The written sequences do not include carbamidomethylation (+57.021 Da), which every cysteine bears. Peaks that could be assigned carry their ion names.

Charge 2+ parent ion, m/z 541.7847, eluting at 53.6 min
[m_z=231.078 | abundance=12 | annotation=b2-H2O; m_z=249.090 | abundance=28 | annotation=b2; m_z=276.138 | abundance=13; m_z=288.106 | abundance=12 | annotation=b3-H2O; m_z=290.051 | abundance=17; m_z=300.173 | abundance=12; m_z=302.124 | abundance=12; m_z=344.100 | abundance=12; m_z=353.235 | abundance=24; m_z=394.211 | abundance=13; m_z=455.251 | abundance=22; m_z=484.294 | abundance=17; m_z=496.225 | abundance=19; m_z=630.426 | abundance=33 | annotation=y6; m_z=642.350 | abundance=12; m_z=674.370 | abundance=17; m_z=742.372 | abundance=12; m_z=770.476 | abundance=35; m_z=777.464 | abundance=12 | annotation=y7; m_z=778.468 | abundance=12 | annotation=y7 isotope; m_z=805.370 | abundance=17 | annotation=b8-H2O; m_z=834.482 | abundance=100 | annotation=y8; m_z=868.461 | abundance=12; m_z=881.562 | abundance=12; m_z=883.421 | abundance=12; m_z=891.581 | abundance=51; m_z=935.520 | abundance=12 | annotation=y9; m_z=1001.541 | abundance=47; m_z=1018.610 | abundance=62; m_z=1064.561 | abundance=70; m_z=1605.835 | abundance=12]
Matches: {"M[Oxidation]TGM[Oxidation]AISVIK": "90%"}
Chemical formula: C45H83N11O15S2
Calculated mass: 1081.5512 Da
Explained intensity: 32%
Backbone bonds with an ion: 4 of 9
Taxon: Xenopus laevis
Precursor neutral mass: 1081.555 Da

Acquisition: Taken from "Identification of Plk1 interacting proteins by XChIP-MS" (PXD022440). Sample source (organism): Xenopus laevis. Sample details: material: chromatin immunoprecipitate from sperm nuclei replicated in egg extract; extract: formaldehyde cross-linked chromatin immunoprecipitation, in-gel tryptic digest. enzyme=trypsin. The spectra were recorded on TripleTOF 4600.